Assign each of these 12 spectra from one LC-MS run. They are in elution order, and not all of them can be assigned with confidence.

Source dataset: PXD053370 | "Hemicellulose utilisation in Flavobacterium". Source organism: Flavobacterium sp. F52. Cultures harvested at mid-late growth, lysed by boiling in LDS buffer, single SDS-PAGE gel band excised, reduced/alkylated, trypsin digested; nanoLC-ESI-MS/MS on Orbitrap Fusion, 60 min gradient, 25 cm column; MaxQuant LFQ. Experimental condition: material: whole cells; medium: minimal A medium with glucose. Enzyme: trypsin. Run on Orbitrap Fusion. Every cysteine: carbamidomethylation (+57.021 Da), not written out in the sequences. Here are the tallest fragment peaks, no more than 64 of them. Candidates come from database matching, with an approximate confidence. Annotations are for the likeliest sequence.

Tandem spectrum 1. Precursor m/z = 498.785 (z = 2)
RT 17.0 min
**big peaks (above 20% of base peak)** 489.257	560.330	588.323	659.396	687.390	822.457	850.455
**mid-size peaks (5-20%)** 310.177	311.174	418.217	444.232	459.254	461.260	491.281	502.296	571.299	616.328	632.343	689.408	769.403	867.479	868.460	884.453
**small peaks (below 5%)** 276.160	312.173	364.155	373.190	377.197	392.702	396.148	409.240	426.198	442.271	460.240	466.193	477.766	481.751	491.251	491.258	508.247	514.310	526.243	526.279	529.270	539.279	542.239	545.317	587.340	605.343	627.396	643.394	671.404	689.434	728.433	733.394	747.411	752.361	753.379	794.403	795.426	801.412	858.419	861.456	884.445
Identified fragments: y2 +YK = 310.177 | y3 +V = 409.240 | b3 +RFN = 418.217 | b4 +A = 489.257 | b5 +V = 588.323 | b6 +V = 687.390 | b7 +Y = 850.455 | y4-17 = 491.281 | b5-17 = 571.299 | a4 = 461.260 | a5 = 560.330 | a6 = 659.396 | a7 = 822.457
Best candidate: RFNAVVYK
Certainty: 95%
Lower-ranked matches: -
Modifications: none | Measured neutral mass: 995.555 Da

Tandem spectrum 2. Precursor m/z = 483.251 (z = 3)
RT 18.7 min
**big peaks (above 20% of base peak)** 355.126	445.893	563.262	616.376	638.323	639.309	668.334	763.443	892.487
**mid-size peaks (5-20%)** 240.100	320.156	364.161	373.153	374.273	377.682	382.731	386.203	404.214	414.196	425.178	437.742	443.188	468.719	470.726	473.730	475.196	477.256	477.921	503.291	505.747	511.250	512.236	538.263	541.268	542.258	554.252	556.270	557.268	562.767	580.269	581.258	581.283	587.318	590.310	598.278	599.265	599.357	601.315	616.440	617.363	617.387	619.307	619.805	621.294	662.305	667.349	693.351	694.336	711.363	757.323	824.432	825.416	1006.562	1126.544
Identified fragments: y3 +VKK = 374.273 | y5 +NQ = 616.376 | y6 +F = 763.443 | y7 +E = 892.487 | y8^2+ +I = 503.291 | b4 = 443.188 | b5 +I = 556.270 | y7-18^2+ = 437.742 | y10-17^2+ = 587.318 | b2-18 = 240.100 | b3-17 = 355.126 | b4-18 = 425.178 | b5-18 = 538.263 | precursor-18^3+ = 477.256
Best candidate: QENAIEFNQVKK
Certainty: 90%
Lower-ranked matches: -
Modifications: none | Measured neutral mass: 1446.731 Da

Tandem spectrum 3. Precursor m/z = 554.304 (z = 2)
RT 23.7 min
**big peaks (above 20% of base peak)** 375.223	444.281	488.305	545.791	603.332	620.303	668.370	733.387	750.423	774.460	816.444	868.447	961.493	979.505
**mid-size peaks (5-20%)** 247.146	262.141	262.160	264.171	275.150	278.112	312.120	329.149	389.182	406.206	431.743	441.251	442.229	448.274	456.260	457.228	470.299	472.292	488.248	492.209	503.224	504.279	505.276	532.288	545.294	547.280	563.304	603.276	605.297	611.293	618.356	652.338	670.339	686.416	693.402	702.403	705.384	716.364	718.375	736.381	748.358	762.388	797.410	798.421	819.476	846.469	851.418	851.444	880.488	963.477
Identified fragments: y3 +VEK = 375.223 | y5 +ID = 603.332 | y6 +V = 702.403 | y8 +GG = 816.444 | y9 +Y = 979.505 | b4 = 406.206 | b5 +V = 505.276 | b6 +I = 618.356 | b7 +D = 733.387 | b9 +VE = 961.493 | b4-17 = 389.182 | b5-17 = 488.248 | b7-17 = 716.364 | a2 = 264.171 | precursor-18^2+ = 545.294 | precursor-17^2+ = 545.791 | int(YGG) = 278.112 | int(IDVE) = 457.228
Best candidate: KYGGVIDVEK
Certainty: 60%
Lower-ranked matches: KYGVGIDVEK (15%)
Measured neutral mass: 1106.593 Da

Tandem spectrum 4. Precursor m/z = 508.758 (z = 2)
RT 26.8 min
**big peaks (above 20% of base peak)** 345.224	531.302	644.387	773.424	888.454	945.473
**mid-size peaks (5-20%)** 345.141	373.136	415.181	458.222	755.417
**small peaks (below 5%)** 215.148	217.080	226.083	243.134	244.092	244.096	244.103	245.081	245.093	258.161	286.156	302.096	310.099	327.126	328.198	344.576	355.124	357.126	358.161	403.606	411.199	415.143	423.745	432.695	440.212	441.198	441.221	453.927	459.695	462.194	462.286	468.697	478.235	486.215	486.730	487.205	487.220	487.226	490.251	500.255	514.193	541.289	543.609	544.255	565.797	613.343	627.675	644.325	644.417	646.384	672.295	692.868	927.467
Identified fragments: y3 +VAR = 345.224 | y4 +W = 531.302 | y5 +I = 644.387 | y6 +E = 773.424 | y7 +D = 888.454 | y8 +G = 945.473 | b3 +AGD = 244.092 | b4 +E = 373.136 | b5 +I = 486.215 | b6 +W = 672.295 | y3-17 = 328.198 | y6-18 = 755.417 | y8-18 = 927.467 | b3-18 = 226.083 | b4-18 = 355.124 | a4 = 345.141 | a5 = 458.222 | precursor-17^2+ = 500.255 | int(EI) = 243.134 | int(WV-28) = 258.161 | int(WV) = 286.156 | int(GDE) = 302.096 | int(DEI) = 358.161 | int(GDEI) = 415.181
Best candidate: AGDEIWVAR
Certainty: 99%
Lower-ranked matches: -
Modifications: none | Measured neutral mass: 1015.501 Da

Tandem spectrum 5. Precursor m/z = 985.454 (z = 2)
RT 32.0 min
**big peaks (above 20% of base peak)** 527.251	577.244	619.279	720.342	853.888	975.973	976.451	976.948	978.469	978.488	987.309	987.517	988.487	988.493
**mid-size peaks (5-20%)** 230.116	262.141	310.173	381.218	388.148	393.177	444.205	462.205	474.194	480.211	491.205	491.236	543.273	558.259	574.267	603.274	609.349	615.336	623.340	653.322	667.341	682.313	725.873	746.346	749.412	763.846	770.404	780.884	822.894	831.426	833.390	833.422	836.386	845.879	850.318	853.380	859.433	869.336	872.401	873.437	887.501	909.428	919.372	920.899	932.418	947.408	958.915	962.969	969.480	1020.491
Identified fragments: y2 +DK = 262.141 | y5 +EGE = 577.244 | y14^2+ = 763.846 | b4 = 444.205 | b5 +V = 543.273 | b16-18^2+ = 845.879
Best candidate: NITDVGHIVDDVDEGEDK
Certainty: 60%
Lower-ranked matches: -
Measured neutral mass: 1968.893 Da

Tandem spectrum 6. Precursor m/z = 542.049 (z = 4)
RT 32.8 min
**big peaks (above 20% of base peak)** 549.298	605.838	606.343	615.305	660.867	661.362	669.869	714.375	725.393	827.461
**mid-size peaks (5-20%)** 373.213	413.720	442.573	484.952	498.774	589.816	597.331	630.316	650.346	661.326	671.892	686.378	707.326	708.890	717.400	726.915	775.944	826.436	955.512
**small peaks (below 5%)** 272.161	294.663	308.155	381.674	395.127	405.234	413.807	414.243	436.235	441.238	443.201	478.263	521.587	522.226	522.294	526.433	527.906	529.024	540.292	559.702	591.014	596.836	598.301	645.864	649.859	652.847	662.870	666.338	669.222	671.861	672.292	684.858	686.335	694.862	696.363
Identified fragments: y6 = 725.393 | y7 +T = 826.436 | y7^2+ = 413.720 | y9^2+ +GL = 498.774 | y10^2+ +T = 549.298 | y11^2+ +L = 605.838 | y12^2+ +Q = 669.869 | y14^2+ +VI = 775.944 | b5 = 615.305 | b5^2+ = 308.155 | b6 +V = 714.375 | b7 +I = 827.461 | b8 +Q = 955.512 | b8^2+ = 478.263 | y10-18^2+ = 540.292 | y11-18^2+ = 596.836 | y11-17^2+ = 597.331 | y12-18^2+ = 660.867 | y12-17^2+ = 661.362 | y13-18^2+ = 717.400 | b6-18 = 696.363 | a6 = 686.378 | int(LTG) = 272.161 | y11^2+ iso1 = 606.343
Best candidate: SRIEEVIQLTGLTPESHKK
Certainty: 90%
Lower-ranked matches: -
Modifications: none | Measured neutral mass: 2164.167 Da

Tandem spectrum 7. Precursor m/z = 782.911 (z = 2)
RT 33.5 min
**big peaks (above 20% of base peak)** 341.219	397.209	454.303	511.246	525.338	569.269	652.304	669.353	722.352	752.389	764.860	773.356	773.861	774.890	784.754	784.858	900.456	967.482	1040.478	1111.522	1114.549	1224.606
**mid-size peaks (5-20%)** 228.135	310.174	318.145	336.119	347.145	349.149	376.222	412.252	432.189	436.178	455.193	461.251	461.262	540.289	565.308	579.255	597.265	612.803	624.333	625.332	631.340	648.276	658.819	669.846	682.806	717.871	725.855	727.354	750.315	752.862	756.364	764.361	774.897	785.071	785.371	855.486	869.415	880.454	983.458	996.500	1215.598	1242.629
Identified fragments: y6 = 722.352 | y7 +F = 869.415 | y8 +N = 983.458 | y9 +G = 1040.478 | y10 +A = 1111.522 | y11 +L = 1224.606 | y11^2+ = 612.803 | y12^2+ +I = 669.353 | b2 +NL = 228.135 | b3 +I = 341.219 | b4 +L = 454.303 | b5 +A = 525.338
Best candidate: NLILAGNFNM[Oxidation]TNVK
Certainty: 99%
Lower-ranked matches: -
Modifications: oxidation on M10 | Measured neutral mass: 1563.807 Da

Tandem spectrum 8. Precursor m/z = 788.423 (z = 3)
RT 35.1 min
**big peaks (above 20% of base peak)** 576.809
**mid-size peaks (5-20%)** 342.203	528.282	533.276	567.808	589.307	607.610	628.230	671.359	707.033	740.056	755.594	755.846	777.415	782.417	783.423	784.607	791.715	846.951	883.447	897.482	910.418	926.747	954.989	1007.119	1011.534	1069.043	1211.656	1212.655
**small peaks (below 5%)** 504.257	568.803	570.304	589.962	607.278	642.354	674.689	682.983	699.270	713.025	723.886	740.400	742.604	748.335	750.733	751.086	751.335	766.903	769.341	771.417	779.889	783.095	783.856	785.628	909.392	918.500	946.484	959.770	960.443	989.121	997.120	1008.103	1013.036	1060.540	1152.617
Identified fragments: y8 = 918.500 | y9^2+ +H = 528.282 | y10 +P = 1152.617 | y10^2+ = 576.809 | y15^2+ = 846.951 | y16^2+ +T = 897.482 | y17^2+ +D = 954.989 | y18^2+ +L = 1011.534 | y18^3+ = 674.689 | y19^2+ +D = 1069.043 | y20^3+ +L = 750.733 | b3 +LLD = 342.203 | b5 +LD = 570.304 | b6 +T = 671.359 | b11 = 1211.656 | b14^2+ +PHS = 766.903 | y10-18^2+ = 567.808 | y17-17^2+ = 946.484 | y19-17^2+ = 1060.540 | precursor-18^3+ = 782.417 | b11 iso1 = 1212.655
Best candidate: LLDLDTPSKLDPHSSIFTHVK
Certainty: 90%
Lower-ranked matches: -
Modifications: none | Measured neutral mass: 2362.247 Da

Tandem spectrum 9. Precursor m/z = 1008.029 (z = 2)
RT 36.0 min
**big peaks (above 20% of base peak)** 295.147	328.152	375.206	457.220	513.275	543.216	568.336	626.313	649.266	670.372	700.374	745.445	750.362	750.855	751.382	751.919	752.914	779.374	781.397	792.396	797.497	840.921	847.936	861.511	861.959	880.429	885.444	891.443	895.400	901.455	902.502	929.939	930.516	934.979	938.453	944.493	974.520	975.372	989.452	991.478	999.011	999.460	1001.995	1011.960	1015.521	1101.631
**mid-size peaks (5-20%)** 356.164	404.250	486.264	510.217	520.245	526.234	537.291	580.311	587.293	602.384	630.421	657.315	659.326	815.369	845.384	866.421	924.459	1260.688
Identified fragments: y4 = 404.250 | y6 +II = 630.421 | y7 +D = 745.445 | y9 +NA = 930.516 | y14^2+ = 751.919 | b2 +FF = 295.147 | b17^2+ = 934.979 | b15-18^2+ = 840.921 | precursor-18^2+ = 999.011
Best candidate: FFAFQHHGINADIISVAK
Certainty: 90%
Lower-ranked matches: -
Modifications: none | Measured neutral mass: 2014.043 Da

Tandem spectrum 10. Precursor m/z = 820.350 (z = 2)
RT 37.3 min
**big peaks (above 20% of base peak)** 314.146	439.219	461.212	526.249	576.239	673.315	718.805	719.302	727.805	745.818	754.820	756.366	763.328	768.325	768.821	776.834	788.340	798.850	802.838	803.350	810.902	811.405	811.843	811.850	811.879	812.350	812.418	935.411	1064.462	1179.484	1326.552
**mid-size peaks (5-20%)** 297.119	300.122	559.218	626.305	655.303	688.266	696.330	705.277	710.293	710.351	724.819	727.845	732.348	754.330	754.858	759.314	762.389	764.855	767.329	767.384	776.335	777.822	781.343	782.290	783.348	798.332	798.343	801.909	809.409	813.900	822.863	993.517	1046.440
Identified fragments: y3 +YEK = 439.219 | y4 +S = 526.249 | y5 +F = 673.315 | y6 +D = 788.340 | y7 +F = 935.411 | y8 +E = 1064.462 | y9 +D = 1179.484 | y10 +F = 1326.552 | y11^2+ +Q = 727.805 | y12^2+ +A = 763.328 | b3 +NAQ = 314.146 | b4 +F = 461.212 | b5 +D = 576.239 | b6 +E = 705.277 | y5-18 = 655.303 | y8-18 = 1046.440 | y11-18^2+ = 718.805 | y11-17^2+ = 719.302 | y12-18^2+ = 754.330 | y12-17^2+ = 754.820 | b3-17 = 297.119 | b5-17 = 559.218 | b6-17 = 688.266 | precursor-17^2+ = 811.843 | precursor-17^2+ iso1 = 812.350
Best candidate: NAQFDEFDFSYEK
Certainty: 99%
Lower-ranked matches: -
Modifications: none | Measured neutral mass: 1638.685 Da

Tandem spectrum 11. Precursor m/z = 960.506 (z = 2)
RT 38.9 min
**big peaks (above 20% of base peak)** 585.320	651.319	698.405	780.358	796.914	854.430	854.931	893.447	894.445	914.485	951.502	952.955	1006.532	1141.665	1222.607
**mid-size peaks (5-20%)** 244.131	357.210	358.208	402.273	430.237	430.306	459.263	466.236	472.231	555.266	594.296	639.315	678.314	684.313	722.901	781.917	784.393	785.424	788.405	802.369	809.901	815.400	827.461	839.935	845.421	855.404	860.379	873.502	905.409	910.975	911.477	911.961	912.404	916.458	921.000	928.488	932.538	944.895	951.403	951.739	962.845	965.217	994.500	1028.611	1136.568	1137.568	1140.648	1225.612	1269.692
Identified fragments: y3 +YQR = 466.236 | y4 +Q = 594.296 | y5 +G = 651.319 | y6 +E = 780.358 | y7 +I = 893.447 | y8 +L = 1006.532 | b8 = 914.485 | b10 +LI = 1140.648 | b11 +E = 1269.692 | precursor-18^2+ = 951.502 | int(IDK) = 357.210 | y7 iso1 = 894.445
Best candidate: IIDKEISDLIEGQYQR
Certainty: 90%
Lower-ranked matches: -
Modifications: none | Measured neutral mass: 1918.997 Da

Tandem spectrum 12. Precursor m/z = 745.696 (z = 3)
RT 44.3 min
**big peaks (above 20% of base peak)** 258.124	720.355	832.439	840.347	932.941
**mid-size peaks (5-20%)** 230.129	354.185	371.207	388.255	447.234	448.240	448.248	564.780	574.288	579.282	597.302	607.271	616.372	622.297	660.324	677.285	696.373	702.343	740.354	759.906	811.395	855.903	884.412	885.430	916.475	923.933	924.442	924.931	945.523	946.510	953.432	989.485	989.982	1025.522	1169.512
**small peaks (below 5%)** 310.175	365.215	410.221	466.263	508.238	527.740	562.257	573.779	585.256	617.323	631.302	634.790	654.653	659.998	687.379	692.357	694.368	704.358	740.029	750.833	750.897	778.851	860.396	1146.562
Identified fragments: y2 +YK = 310.175 | y3 +H = 447.234 | y4 +D = 562.257 | y5 +D = 677.285 | y6 +Y = 840.347 | y7 +L = 953.432 | y8^2+ +T = 527.740 | y9 +D = 1169.512 | y9^2+ = 585.256 | y10^2+ +V = 634.790 | y12^2+ +TM = 750.833 | y14^2+ +PL = 855.903 | y15^2+ +G = 884.412 | y16^2+ +P = 932.941 | y16^3+ = 622.297 | y17^2+ +L = 989.485 | b2 +WA = 258.124 | b3 +L = 371.207 | y16-18^2+ = 923.933 | a2 = 230.129 | int(LPGP) = 365.215 | int(PGPLT) = 466.263 | int(PGPLTM) = 597.302 | y16-18^2+ iso1 = 924.442 | y17^2+ iso1 = 989.982
Best candidate: WALPGPLTMVDTLYDDHYK
Certainty: 99%
Lower-ranked matches: -
Modifications: none | Measured neutral mass: 2234.066 Da